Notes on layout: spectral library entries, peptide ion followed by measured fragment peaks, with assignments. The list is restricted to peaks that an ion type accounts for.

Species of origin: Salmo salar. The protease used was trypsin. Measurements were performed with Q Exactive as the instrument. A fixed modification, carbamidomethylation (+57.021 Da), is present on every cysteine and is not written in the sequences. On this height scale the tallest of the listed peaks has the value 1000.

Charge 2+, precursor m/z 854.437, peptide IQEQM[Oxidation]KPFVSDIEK
225.1232;148 (b2-17)
242.1498;484 (b2)
258.1447;258 (y2-18)
276.1565;180 (y2)
344.1956;66 (int. PFV)
371.1921;201 (b3)
386.1637;37 (int. QEQ)
389.2385;193 (y3)
482.2237;51 (b4-17)
499.2498;127 (b4)
504.2675;64 (y4)
546.2551;173 (int. PFVSD)
582.2878;57 (b5-64)
591.3007;307 (y5)
659.3386;59 (int. PFVSDI)
660.3247;120 (b11(2+))
690.3668;117 (y6)
788.8861;65 (y13-18(2+))
822.4326;310 (prec-64(2+))
837.4319;65 (y7)
916.4699;43 (y8-18)
934.4875;1000 (y8)
1062.5740;217 (y9)
1145.6263;145 (y10-64)
1146.6354;176 (y10-64 isotope)
1255.6356;71 (b11-64)
1320.6418;55 (y11-17)
1402.7169;127 (y12-64)
Estimated probability: 99%

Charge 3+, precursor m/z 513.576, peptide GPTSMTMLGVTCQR
155.0817;73 (b2)
175.1190;178 (y1)
199.1077;427 (int. PT)
256.1302;63 (b3)
282.6318;62 (y4(2+))
286.1507;130 (y2-17)
303.1780;137 (y2)
446.1827;53 (y3-17)
463.2085;293 (y3)
547.2290;77 (y4-17)
557.2386;74 (b6-18)
564.2556;1000 (y4)
663.3242;217 (y5)
702.3401;89 (y6-18)
720.3455;973 (y6)
833.4299;184 (y7)
858.3886;41 (b9-18)
1065.5254;14 (y9)
Estimated probability: 99%

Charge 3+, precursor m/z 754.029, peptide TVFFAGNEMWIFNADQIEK
159.0915;1000 (immonium W)
173.1282;723 (a2)
201.1234;422 (b2)
216.0983;127 (int. NE-28)
244.0917;279 (int. NE)
348.1920;222 (b3)
389.2372;58 (y3)
500.2685;98 (y4-17)
517.2991;84 (y4)
632.3218;204 (y5)
703.3649;197 (y6)
817.3992;436 (y7)
866.4006;92 (b8)
964.4695;746 (y8)
1077.5502;224 (y9)
Estimated probability: 99%

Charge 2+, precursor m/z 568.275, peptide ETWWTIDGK
159.0914;1000 (immonium W)
204.1339;357 (y2)
288.1334;89 (int. TW)
319.1606;370 (y3)
399.1638;74 (b3-18)
414.2335;21 (y4-18)
432.2442;157 (y4)
515.2811;13 (y5-18)
516.2452;36 (int. WTID)
533.2922;376 (y5)
701.3595;116 (y6-18)
719.3712;266 (y6)
905.4429;67 (y7)
Estimated probability: 99%